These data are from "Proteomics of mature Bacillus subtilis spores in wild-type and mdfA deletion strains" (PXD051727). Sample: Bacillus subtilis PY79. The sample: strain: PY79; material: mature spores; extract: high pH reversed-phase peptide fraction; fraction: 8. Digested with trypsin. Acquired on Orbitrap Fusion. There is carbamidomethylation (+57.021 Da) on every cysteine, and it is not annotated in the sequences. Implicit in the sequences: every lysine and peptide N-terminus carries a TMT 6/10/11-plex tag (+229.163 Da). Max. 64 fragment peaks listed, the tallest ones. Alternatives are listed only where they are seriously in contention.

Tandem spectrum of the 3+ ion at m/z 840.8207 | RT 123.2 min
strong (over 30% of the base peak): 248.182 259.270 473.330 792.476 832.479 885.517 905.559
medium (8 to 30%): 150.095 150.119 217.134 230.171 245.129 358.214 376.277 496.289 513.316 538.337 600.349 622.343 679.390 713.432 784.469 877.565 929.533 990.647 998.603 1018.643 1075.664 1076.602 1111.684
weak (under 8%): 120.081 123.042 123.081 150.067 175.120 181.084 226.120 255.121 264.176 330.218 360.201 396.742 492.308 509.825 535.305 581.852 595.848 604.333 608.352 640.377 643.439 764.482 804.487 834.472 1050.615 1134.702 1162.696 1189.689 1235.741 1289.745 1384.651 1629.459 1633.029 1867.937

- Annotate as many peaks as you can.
  Imm-F	120.081
intact tag	230.171
internal LPF	358.214
y1	376.277
y2	473.330
b3	535.305
b4-H2O	604.333
y9-NH3^2	608.352
b4	622.343
y4	643.439
a6	804.487
b6	832.479
b7	929.533
b8	1076.602
b9	1189.689

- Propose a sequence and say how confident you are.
  SFASPLPFIVISELM[Oxidation]GIPK
Confidence: 0.99

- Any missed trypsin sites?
  It has none.